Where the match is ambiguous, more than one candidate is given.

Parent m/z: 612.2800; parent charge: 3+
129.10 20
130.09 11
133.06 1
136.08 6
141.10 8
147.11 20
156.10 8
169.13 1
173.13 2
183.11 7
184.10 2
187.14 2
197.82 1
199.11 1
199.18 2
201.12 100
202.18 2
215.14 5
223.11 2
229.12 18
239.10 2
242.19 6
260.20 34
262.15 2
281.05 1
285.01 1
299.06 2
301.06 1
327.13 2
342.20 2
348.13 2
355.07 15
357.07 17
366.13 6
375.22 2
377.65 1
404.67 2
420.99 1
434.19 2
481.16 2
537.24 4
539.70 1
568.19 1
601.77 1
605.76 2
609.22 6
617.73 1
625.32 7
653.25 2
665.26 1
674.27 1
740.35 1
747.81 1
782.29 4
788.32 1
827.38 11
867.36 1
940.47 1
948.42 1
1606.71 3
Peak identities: 147.11 y1 | 260.20 y2 | 375.22 y3 | 625.32 y5 | 740.35 y6 | 827.38 y7 | 940.47 y8 | 1606.71 y14 | 229.12 b2 | 342.20 b3 | 653.25 b6 | 782.29 b7 | 129.10 y1-H2O | 130.09 y1-NH3 | 242.19 y2-H2O | 201.12 a2 | 187.14 LT-CO internal | 215.14 LT internal | 366.13 DSY internal | 481.16 DSYD internal | 136.08 imm(Y)
Best match: DILTGDELISDSYDLK + a calcium ion in place of two protons (+37.947 Da) (site open) 90%
From protein: Translationally-controlled tumor protein homolog (BJF96_g3168, A0A2J8C9B1)
Measured neutral mass: 1833.818 Da

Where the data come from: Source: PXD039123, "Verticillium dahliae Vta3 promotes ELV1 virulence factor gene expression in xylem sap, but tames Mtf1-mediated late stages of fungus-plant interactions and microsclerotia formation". The sample was sourced from Verticillium dahliae JR2. Mycelium grown 5 days in potato dextrose medium; protein extraction, GFP-Trap agarose pull-down, chloroform-methanol extraction, trypsin digest with RapiGest, StageTip cleanup; nanoLC-MS/MS on Q Exactive HF (HCD), MaxQuant/Perseus label-free analysis. The digesting enzyme was trypsin. The instrument was Q Exactive HF. Charge deconvolution was applied to those fragments whose charge was readable.